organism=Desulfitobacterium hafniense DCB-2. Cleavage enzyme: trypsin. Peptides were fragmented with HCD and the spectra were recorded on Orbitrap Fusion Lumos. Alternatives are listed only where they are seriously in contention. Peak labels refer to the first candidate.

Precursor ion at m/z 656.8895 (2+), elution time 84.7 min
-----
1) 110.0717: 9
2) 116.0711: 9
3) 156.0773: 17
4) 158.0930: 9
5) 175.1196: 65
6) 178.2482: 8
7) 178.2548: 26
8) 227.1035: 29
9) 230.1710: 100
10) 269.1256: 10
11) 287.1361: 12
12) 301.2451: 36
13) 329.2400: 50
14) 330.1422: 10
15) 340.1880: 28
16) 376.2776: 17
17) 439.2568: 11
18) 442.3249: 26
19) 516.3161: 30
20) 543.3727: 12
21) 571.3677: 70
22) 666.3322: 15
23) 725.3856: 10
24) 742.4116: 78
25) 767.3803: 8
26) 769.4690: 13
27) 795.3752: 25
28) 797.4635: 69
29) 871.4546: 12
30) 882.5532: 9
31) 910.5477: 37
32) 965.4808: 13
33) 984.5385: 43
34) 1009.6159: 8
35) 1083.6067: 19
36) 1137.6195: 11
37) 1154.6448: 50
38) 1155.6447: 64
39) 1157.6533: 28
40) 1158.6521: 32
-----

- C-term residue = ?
  R (arginine).

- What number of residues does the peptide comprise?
  Number of residues: 9.

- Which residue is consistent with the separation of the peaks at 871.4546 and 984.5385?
  Between the peaks lies a gap of 113.0839, matching leucine or isoleucine (L/I), for which the residue mass is 113.0841.

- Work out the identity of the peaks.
  y1 +R: 175.1196
y4 +LVE: 516.3161
y6 +PE: 742.4116
y7 +E: 871.4546
y8 +L: 984.5385
b1 +[+229.1629]-V: 329.2400
b2 +L: 442.3249
b3 +E: 571.3677
b5 +PE: 797.4635
b6 +L: 910.5477
b7 +V: 1009.6159
y1-NH3: 158.0930
y2-NH3: 287.1361
y6-NH3: 725.3856
a1: 301.2451
a3: 543.3727
a5: 769.4690
a6: 882.5532
internal-EP: 227.1035
internal-LEP: 340.1880
internal-PELV: 439.2568
whole tag: 230.1710

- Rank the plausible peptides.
  [+229.1629]-VLEPELVER
Certainty: 99%

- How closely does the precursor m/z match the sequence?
  The mass error is +3.3 ppm, as the calculated m/z is 656.8873.